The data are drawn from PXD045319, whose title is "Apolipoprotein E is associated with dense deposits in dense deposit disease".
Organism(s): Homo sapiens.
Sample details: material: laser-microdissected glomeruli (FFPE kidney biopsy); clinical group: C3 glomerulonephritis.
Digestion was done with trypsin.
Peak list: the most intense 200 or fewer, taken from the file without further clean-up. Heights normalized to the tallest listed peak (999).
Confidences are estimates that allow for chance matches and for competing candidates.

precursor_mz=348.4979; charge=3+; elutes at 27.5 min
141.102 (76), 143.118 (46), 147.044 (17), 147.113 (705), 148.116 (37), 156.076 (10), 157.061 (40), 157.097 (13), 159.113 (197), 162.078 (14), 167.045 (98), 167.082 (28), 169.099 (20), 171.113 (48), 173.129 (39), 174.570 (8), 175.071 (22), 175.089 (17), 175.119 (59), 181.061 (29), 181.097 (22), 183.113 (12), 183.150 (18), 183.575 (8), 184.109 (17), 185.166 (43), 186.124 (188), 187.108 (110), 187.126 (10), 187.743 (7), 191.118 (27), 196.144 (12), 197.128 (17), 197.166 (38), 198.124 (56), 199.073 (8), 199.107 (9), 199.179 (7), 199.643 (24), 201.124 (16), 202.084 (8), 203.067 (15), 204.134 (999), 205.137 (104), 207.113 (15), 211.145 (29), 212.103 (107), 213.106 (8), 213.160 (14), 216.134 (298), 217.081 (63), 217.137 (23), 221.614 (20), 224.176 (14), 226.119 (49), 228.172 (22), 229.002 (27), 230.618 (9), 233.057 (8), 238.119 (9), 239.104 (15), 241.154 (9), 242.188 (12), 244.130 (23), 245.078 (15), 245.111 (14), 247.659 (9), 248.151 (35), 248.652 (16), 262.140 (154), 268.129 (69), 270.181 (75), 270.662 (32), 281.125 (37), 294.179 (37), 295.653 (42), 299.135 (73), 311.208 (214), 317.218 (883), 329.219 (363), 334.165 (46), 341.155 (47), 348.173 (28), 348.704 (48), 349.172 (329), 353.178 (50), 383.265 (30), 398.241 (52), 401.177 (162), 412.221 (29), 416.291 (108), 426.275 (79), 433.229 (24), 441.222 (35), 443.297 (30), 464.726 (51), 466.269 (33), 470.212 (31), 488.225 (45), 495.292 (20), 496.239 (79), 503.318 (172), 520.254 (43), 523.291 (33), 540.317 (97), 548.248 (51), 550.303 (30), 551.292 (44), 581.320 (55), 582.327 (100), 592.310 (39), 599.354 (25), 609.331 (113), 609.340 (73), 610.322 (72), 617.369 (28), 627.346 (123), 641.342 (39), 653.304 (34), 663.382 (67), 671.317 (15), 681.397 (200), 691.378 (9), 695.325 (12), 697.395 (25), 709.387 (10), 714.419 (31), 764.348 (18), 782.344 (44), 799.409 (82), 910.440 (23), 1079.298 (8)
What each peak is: y1 147.113; y2 262.140; y3++ 175.089; y4 496.239; y6 799.409; y7++ 464.726; b2 245.078; b3 401.177; b4 548.248; b6 782.344; y2-H2O 244.130; y2-NH3 245.111; y7-H2O 910.440; a2 217.081; a4 520.254; y1 13C 148.116
Sequence: DERFFSDK
ID confidence: 99%
Elemental formula: C46H66N12O16 | Monoisotopic mass: 1042.4720 Da | Precursor mass error: -0.1 ppm | Explained intensity: 17% | Backbone bonds with an ion: 7 of 7 | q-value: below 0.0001 | Protein: Kappa-casein (CSN3, P02668) | Protein positions: 35-42 | Organism: Bos taurus | Neutral mass: 1042.472 Da | Stretches of unproven order: none
Likely interfering peptide: SKLPNSVLGK, charge 3, m/z 348.21; its peaks: y2 204.134; b2 216.134; y3 317.218; b3 329.219; y5 503.318; b5 540.317; b6 627.346; y7 714.419